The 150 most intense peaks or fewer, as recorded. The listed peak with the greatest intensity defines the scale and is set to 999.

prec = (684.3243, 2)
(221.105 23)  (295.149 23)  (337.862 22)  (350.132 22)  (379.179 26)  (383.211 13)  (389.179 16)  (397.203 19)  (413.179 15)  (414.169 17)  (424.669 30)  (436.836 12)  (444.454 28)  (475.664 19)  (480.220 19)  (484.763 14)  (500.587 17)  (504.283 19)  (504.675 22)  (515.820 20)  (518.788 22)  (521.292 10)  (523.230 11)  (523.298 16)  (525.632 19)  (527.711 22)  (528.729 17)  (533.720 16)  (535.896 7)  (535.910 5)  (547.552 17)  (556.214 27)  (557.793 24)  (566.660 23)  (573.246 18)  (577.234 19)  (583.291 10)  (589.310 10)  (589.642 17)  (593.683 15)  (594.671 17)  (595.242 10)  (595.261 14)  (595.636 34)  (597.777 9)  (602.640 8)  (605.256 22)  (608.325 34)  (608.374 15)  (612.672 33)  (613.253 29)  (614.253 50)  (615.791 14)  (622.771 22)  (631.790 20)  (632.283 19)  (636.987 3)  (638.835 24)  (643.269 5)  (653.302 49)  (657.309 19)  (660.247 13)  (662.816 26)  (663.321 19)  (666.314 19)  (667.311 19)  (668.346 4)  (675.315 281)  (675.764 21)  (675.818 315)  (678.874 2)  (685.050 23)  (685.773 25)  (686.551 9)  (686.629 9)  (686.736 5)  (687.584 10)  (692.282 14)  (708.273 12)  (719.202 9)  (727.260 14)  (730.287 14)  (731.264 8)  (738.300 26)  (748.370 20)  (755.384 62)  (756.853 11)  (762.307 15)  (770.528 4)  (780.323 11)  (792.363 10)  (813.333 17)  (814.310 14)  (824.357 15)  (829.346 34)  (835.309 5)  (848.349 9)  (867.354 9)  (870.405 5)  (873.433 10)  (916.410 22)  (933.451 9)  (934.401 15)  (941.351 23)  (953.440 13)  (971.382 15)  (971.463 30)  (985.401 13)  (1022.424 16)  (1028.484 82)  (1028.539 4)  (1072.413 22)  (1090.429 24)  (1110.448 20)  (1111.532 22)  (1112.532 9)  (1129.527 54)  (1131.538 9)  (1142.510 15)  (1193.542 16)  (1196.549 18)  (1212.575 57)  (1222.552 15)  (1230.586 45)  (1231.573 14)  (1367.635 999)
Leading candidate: HTTGTDFSSSSIK
Conf.: high, 99%
Alternatives: none found
Backbone bonds with an ion: 9 of 12
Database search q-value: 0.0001
Species: Bos taurus
Residues whose order the peaks leave open: S10-K13
Peaks accounted for: 1367.635 is precursor | 675.818 is precursor-NH3++ | 675.315 is precursor-H2O++ | 1028.484 is y_10 | 755.384 is y_7 | 1212.575 is y_12-H2O | 1129.527 is y_11 | 1230.586 is y_12 | 829.346 is b_8-H2O | 608.325 is y_6 | 971.463 is y_9 | 613.253 is b_6 | 379.179 is b_4-H2O | 1090.429 is b_11-H2O | 221.105 is b_2-H2O | 350.132 is internal DFS | 1111.532 is y_11-H2O | 480.220 is b_5-H2O | 934.401 is b_9 | 615.791 is y_12++ | 953.440 is y_9-H2O | 595.242 is b_6-H2O | 521.292 is y_5 | 1112.532 is y_11-H2O M+1 | 870.405 is y_8

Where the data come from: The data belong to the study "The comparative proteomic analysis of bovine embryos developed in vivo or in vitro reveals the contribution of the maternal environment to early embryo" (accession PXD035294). The sample derives from Bos taurus. The sample: material: pool of 4 embryos; time: 8-12 cell stage. The peptides come from proteins digested with trypsin. Acquired on timsTOF.